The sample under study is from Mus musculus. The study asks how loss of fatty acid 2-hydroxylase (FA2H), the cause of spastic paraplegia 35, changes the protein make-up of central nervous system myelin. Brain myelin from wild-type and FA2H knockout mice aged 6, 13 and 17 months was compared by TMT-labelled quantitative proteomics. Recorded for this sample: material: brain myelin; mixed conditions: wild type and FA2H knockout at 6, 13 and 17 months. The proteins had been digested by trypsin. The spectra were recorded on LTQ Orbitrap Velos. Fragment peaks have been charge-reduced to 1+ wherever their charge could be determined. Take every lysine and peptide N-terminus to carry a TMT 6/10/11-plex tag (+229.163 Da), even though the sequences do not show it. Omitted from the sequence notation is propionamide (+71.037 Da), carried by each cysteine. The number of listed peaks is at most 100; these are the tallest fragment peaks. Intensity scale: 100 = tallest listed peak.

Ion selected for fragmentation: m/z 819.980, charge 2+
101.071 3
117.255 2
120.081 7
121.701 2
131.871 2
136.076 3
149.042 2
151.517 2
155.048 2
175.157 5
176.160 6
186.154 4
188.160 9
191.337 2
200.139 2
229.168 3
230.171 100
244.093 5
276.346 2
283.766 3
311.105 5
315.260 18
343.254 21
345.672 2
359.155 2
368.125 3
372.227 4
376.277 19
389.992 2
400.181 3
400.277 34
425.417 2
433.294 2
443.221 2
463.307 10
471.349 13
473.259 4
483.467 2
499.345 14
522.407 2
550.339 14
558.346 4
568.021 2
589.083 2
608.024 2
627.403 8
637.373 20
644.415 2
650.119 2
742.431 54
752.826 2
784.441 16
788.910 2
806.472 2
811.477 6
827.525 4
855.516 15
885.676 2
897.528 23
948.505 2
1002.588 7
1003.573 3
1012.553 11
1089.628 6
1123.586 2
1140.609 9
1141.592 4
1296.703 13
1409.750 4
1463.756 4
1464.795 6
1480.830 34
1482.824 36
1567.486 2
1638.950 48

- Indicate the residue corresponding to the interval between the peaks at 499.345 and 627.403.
  The separation is 128.058, consistent with glutamine (Q) at residue mass 128.059.

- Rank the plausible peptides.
  LGVQDLFSSSK
How sure: very high

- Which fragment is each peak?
  - y1, 376.28
- y2, 463.31
- y3, 550.34
- y4, 637.37
- y5, 784.44
- y6, 897.53
- y7, 1012.55
- y8, 1140.61
- y10, 1296.70
- b1, 343.25
- b2, 400.28
- b3, 499.35
- b4, 627.40
- b5, 742.43
- b6, 855.52
- b7, 1002.59
- y8-NH3, 1123.59
- a1, 315.26
- a3, 471.35
- a6, 827.53
- p, 1638.95
- internal QD, 244.09
- internal GVQD, 400.18
- imm. Q, 101.07
- imm. F, 120.08
- intact tag, 230.17

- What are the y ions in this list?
  y1, y2, y3, y4, y5, y6, y7, y8 and y10.

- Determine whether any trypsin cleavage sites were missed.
  Missed sites: 0.